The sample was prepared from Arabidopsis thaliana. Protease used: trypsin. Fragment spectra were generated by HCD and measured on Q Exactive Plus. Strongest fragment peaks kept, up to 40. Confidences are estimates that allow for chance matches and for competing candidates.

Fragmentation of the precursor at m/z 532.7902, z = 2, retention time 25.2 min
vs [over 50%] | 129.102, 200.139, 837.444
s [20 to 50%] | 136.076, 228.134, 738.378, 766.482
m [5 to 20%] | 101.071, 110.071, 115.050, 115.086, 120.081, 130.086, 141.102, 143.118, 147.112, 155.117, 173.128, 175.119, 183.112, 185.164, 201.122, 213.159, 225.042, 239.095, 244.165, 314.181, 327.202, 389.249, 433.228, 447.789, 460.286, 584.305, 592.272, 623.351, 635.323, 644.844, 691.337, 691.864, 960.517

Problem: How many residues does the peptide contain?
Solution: Length: 8 residues.

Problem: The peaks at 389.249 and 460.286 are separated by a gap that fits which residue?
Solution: The match is alanine (A): gap 71.037, residue mass 71.037.

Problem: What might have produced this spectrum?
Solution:
  NLVDYAK[GG]K | very strong, 99%

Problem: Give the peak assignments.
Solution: {"129.10": "y1-H2O", "130.09": "y1-NH3", "136.08": "immonium Y", "147.11": "y1", "185.16": "internal LV-CO", "200.14": "a2", "213.16": "internal LV", "228.13": "b2", "314.18": "internal AK[GG]", "327.20": "b3", "389.25": "y2", "460.29": "y3", "592.27": "internal DYAK[GG]", "623.35": "y4", "738.38": "y5", "837.44": "y6"}